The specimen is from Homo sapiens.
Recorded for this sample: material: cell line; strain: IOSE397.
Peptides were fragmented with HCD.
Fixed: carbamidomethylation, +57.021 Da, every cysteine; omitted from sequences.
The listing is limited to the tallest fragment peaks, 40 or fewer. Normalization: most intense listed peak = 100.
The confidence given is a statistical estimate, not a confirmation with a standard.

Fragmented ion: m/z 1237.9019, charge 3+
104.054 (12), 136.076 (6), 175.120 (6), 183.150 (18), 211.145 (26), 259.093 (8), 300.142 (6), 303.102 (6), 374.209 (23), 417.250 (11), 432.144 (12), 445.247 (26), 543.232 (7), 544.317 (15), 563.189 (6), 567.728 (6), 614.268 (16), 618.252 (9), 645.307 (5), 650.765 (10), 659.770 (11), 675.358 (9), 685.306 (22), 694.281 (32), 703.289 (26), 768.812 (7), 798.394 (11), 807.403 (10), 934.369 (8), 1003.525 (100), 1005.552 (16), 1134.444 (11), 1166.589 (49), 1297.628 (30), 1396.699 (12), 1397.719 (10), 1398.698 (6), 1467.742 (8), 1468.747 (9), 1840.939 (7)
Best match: [+42.0106]-MEEMKNEAETTSMVSMPLYAVMYPVFNELER
Conf.: almost certain
Mods: acetylation on the N-terminus; Elemental formula: C161H251N37O53S5; Calculated monoisotopic mass: 3710.6687 Da; Mass error: +4.1 ppm; From protein: Programmed cell death protein 10 (PDCD10, Q9BUL8); Location: 5-35; Organism: Homo sapiens; Neutral mass: 3710.684 Da
Assigned peaks:
104.054 12 imm M
136.076 6 imm Y
175.120 6 y1
183.150 18 internal PL-CO
211.145 26 internal PL
259.093 8 internal EE
300.142 6 ?
303.102 6 b2
374.209 23 internal PLY
417.250 11 y3
432.144 12 b3
445.247 26 internal PLYA
543.232 7 ?
544.317 15 internal PLYAV
563.189 6 b4
567.728 6 b9^2
614.268 16 ?
618.252 9 b10^2
645.307 5 ?
650.765 10 ?
659.770 11 b11-H2O^2
675.358 9 internal PLYAVM
685.306 22 ?
694.281 32 ?
703.289 26 b12-H2O^2
768.812 7 b13-H2O^2
798.394 11 ?
807.403 10 y6
934.369 8 b7
1003.525 100 y8
1005.552 16 ?
1134.444 11 b9
1166.589 49 y9
1297.628 30 y10
1396.699 12 y11
1397.719 10 ?
1398.698 6 ?
1467.742 8 y12
1468.747 9 y12 iso1
1840.939 7 y15